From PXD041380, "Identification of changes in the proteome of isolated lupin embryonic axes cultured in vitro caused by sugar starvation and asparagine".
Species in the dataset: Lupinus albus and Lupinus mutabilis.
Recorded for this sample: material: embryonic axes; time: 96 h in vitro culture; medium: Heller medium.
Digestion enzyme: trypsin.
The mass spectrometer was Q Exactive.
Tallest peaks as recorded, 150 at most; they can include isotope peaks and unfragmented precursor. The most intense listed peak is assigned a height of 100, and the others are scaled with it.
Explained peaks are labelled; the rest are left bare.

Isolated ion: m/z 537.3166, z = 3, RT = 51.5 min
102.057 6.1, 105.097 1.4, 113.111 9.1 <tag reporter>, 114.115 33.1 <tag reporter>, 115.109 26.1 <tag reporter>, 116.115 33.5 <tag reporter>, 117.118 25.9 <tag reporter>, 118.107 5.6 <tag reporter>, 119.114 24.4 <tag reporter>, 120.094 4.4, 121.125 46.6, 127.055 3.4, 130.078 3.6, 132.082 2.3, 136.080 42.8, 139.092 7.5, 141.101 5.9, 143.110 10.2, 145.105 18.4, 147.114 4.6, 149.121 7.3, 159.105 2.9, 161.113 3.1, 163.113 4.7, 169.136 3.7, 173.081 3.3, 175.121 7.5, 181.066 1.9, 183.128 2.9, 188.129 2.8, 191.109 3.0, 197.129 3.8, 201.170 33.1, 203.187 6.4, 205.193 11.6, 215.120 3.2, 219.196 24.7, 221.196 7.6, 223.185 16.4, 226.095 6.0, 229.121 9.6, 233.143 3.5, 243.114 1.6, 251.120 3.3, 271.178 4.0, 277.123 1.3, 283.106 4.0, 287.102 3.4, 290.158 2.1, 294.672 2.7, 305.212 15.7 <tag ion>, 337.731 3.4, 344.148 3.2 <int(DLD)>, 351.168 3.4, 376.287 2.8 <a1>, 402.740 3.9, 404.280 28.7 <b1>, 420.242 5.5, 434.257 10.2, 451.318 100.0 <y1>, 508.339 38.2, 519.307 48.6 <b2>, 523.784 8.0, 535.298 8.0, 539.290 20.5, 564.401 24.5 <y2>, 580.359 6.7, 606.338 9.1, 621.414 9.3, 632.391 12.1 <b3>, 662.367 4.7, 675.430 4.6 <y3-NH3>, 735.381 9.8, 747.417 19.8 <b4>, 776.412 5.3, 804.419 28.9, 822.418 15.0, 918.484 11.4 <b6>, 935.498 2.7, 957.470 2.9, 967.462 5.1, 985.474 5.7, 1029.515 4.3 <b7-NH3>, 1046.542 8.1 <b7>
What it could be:
1. [iTRAQ8plex]-VDLDGNQIK[iTRAQ8plex] (secure, 99%)
Modified residues: an iTRAQ 8-plex tag on the N-terminus and an iTRAQ 8-plex tag on K9
Elemental formula: C56[13C]14H120N18[15N]2O22
Precursor error: -1.0 ppm
Explained intensity: 44%
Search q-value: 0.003
Measured neutral mass: 1608.928 Da
Further peaks fit a co-eluting peptide: [iTRAQ8plex]-ETAESYLGK[iTRAQ8plex], 3+, precursor 535.97. Ions: 508.339 is y2; 535.298 is b2; 606.338 is b3; 735.381 is b4; 822.418 is b5; 985.474 is b6